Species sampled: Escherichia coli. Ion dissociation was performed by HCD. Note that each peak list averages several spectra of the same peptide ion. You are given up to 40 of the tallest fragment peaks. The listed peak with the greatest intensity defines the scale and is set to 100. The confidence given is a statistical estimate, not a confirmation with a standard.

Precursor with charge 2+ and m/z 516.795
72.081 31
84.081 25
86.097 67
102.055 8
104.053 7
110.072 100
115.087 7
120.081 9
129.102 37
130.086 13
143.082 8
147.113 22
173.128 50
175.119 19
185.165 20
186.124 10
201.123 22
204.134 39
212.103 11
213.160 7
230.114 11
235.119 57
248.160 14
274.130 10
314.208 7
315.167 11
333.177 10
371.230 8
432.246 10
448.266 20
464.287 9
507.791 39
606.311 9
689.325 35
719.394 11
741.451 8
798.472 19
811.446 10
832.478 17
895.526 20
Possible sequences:
#1 HPGPLVVEGK - firm, 99%
Mods: none
Formula: C47H77N13O13
Share of listed intensity explained: 72%
Protein's organism: Escherichia coli
Peak annotations: 72.081 imm(V), 84.081 imm(K-NH3), 86.097 imm(L/I), 102.055 imm(E), 110.072 imm(H), 129.102 y1-H2O+, 130.086 y1-NH3+, 147.113 y1+, 185.165 int. LV-CO, 186.124 y2-H2O+, 204.134 y2+, 213.160 int. LV, 235.119 b2+, 274.130 b3-H2O+, 315.167 y3-H2O+, 333.177 y3+, 371.230 y7++, 432.246 y4+, 448.266 y9++, 464.287 int. PGPLV, 507.791 precursor-H2O++, 741.451 y7+, 798.472 y8+, 811.446 b8-H2O+, 895.526 y9+